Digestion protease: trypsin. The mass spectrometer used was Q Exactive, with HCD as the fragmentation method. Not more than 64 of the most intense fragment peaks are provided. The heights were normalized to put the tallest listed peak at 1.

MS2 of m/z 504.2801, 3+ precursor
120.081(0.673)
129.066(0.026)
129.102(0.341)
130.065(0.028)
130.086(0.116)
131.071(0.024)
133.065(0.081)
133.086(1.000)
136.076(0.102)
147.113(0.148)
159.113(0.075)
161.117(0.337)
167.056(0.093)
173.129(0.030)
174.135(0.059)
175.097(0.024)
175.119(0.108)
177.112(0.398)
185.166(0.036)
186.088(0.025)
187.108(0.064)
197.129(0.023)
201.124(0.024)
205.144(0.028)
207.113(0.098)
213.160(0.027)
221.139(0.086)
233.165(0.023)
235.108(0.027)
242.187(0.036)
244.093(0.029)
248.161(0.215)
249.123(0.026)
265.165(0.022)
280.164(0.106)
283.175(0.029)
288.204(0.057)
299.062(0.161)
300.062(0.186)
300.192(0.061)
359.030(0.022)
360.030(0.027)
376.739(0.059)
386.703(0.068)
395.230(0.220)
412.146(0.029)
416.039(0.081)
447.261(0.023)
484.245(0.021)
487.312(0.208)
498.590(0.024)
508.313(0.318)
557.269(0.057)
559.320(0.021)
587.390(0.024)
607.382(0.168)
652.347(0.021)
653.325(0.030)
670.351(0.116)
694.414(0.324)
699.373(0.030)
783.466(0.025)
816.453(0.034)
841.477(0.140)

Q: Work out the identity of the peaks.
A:
120.081  imm. F
129.102  y1-H2O
130.086  y1-NH3
147.113  y1
159.113  SV-CO internal
177.112  b3-NH3²⁺
185.166  VL-CO internal
186.088  GQ internal
187.108  SV internal
207.113  FS-CO internal
213.160  VL internal
235.108  FS internal
242.187  b2
244.093  QD internal
248.161  y2
249.123  FT internal
300.192  SVL internal
395.230  y3
447.261  FSVL internal
508.313  y4
607.382  y5
652.347  b6-H2O
653.325  b6-NH3
670.351  b6
694.414  y6
699.373  y12²⁺
841.477  y7

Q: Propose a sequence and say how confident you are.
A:
1. LKQDGQFSVLFTK | 0.99